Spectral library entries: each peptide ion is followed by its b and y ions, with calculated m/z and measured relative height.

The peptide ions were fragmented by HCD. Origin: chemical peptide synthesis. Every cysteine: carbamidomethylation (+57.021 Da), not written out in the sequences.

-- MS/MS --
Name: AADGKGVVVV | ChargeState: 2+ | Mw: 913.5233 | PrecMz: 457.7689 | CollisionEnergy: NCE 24
	118.0863 350 (y1)
	143.0815 110 (b2)
	217.1547 290 (y2)
	258.1085 20 (b3)
	316.2231 10 (y3)
	349.6952 110 (b8++)
	399.2294 100 (b9++)
	443.2249 30 (b5)
	599.3148 140 (b7)
	657.4294 30 (y7)
	698.3832 999 (b8)
	772.4564 190 (y8)
	797.4516 490 (b9)
	843.4935 20 (y9)

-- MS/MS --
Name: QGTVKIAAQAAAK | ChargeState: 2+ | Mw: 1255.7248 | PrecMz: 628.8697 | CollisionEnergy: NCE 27
	147.1128 500 (y1)
	218.1499 666 (y2)
	287.1350 333 (b3)
	289.1870 333 (y3)
	386.2034 333 (b4)
	484.7798 333 (b10++)
	559.3198 333 (y6)
	564.8404 333 (y12++)
	630.3569 999 (y7)
	743.4410 999 (y8)
	871.5359 833 (y9)
	970.6044 333 (y10)

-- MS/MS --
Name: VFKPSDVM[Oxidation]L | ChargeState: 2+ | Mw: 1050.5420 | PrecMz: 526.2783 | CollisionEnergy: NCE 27
	132.1019 250 (y1)
	247.1441 320 (b2)
	279.1373 539 (y2)
	337.6790 50 (b6++)
	375.2391 60 (b3)
	378.2057 70 (y3)
	387.2133 170 (b7++)
	460.7310 270 (b8++)
	476.7440 10 (y8++)
	559.3239 20 (b5)
	580.2647 20 (y5)
	677.3174 539 (y6)
	773.4192 999 (b7)
	805.4124 789 (y7)
	920.4546 300 (b8)
	952.4808 430 (y8)

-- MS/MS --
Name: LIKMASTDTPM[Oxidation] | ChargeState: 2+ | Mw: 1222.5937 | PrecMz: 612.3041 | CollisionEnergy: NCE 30
	166.0532 90 (y1)
	227.1754 40 (b2)
	263.1060 999 (y2)
	355.2704 20 (b3)
	364.1537 60 (y3)
	486.3109 40 (b4)
	557.3480 60 (b5)
	644.3800 20 (b6)
	745.4277 20 (b7)
	860.4546 40 (b8)
	961.5023 70 (b9)
	997.4329 40 (y9)

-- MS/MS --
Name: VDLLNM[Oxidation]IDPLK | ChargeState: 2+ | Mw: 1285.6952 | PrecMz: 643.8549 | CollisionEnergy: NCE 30
	147.1128 10 (y1)
	215.1026 559 (b2)
	260.1969 430 (y2)
	328.1867 839 (b3)
	357.2496 30 (y3)
	423.7231 30 (y7++)
	441.2708 70 (b4)
	480.2652 70 (y8++)
	536.8072 120 (y9++)
	555.3137 40 (b5)
	585.3607 130 (y5)
	702.3491 30 (b6)
	732.3961 180 (y6)
	846.4390 999 (y7)
	959.5230 629 (y8)
	1027.5128 100 (b9)
	1072.6071 300 (y9)
	1187.6340 240 (y10)

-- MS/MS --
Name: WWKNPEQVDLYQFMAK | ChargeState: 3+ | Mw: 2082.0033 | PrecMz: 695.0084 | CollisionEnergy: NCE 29
	147.1128 298 (y1)
	218.1499 245 (y2)
	349.1904 263 (y3)
	373.1659 228 (b2)
	421.2032 175 (b6++)
	485.2325 315 (b7++)
	496.2588 421 (y4)
	592.2802 158 (b9++)
	615.3038 263 (b4)
	624.3174 350 (y5)
	712.3566 35 (b5)
	734.8607 53 (y12++)
	787.3807 806 (y6)
	841.3992 193 (b6)
	855.9296 350 (y14++)
	900.4648 579 (y7)
	948.9693 105 (y15++)
	968.9562 158 (b15++)
	969.4577 350 (b7)
	1015.4918 999 (y8)
	1114.5602 421 (y9)
	1242.6188 210 (y10)
	1468.7141 175 (y12)

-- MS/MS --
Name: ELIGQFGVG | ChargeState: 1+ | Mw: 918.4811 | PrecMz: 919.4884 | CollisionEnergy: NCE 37
	175.1077 130 (y2)
	232.1292 40 (y3)
	243.1339 999 (b2)
	356.2180 140 (b3)
	379.1976 80 (y4)
	413.2395 80 (b4)
	541.2980 30 (b5)

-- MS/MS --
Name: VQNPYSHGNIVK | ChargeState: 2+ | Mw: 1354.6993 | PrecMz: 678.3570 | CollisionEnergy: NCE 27
	147.1128 150 (y1)
	228.1343 789 (b2)
	246.1812 130 (y2)
	342.1772 370 (b3)
	359.2653 20 (y3)
	439.2299 20 (b4)
	459.2456 20 (y8++)
	473.3082 20 (y4)
	499.2279 50 (b9++)
	507.7720 200 (y9++)
	530.3297 120 (y5)
	555.7700 120 (b10++)
	564.7935 619 (y10++)
	602.2933 10 (b5)
	605.3042 20 (b11++)
	628.8228 180 (y11++)
	667.3886 110 (y6)
	689.3253 20 (b6)
	754.4206 170 (y7)
	826.3842 30 (b7)
	883.4057 50 (b8)
	917.4839 90 (y8)
	997.4486 60 (b9)
	1014.5367 999 (y9)
	1110.5327 160 (b10)
	1128.5796 699 (y10)
	1209.6011 130 (b11)

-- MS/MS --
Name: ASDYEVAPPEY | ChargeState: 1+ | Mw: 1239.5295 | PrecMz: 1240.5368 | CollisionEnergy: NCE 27
	408.1765 70 (y3)
	505.2293 999 (y4)
	566.2093 30 (b5)
	576.2664 70 (y5)
	665.2777 30 (b6)
	736.3148 30 (b7)
	833.3676 10 (b8)

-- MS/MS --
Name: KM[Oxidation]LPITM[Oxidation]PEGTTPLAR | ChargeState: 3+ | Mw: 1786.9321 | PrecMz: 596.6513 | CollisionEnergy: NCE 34
	175.1190 120 (y1)
	195.1145 20 (b3++)
	228.6501 30 (y4++)
	243.6409 10 (b4++)
	246.1561 20 (y2)
	276.1376 30 (b2)
	350.7068 20 (b6++)
	359.2401 10 (y3)
	389.2217 170 (b3)
	424.2245 30 (b7++)
	456.2929 260 (y4)
	471.2562 280 (y9++)
	486.2745 100 (b4)
	544.7739 20 (y10++)
	557.3406 120 (y5)
	599.3585 150 (b5)
	658.3882 120 (y6)
	700.4062 120 (b6)
	715.4097 749 (y7)
	844.4523 230 (y8)
	847.4416 160 (b7)
	941.5051 999 (y9)
	1189.5881 10 (y11)

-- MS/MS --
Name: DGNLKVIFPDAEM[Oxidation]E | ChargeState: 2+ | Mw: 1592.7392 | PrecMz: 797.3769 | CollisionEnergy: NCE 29
	148.0604 40 (y1)
	287.0986 260 (b3)
	295.0958 749 (y2)
	400.1827 210 (b4)
	424.1384 90 (y3)
	495.1755 70 (y4)
	528.2776 90 (b5)
	550.2928 70 (b10++)
	585.8113 60 (b11++)
	610.2025 20 (y5)
	627.3461 420 (b6)
	650.3326 20 (b12++)
	707.2552 999 (y6)
	740.4301 599 (b7)
	854.3237 440 (y7)
	887.4985 689 (b8)
	967.4077 20 (y8)
	984.5513 20 (b9)
	1066.4762 10 (y9)
	1099.5782 110 (b10)
	1170.6154 90 (b11)
	1194.5710 30 (y10)
	1299.6580 100 (b12)

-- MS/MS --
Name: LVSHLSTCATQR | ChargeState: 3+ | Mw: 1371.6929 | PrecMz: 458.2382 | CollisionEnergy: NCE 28
	175.1190 200 (y1)
	202.6162 40 (y3++)
	213.1598 210 (b2)
	275.6710 30 (b5++)
	303.1775 170 (y2)
	318.1501 100 (y5++)
	319.1870 40 (b6++)
	368.6740 40 (y6++)
	369.7109 30 (b7++)
	404.2252 769 (y3)
	437.2507 180 (b4)
	449.7262 20 (b8++)
	475.2623 999 (y4)
	485.2448 20 (b9++)
	537.2615 250 (y9++)
	550.3348 140 (b5)
	580.7775 779 (y10++)
	630.3117 430 (y11++)
	635.2930 500 (y5)
	637.3668 110 (b6)
	736.3406 230 (y6)
	738.4145 90 (b7)
	823.3727 579 (y7)
	898.4451 40 (b8)
	936.4567 480 (y8)
	969.4822 20 (b9)
	1073.5156 20 (y9)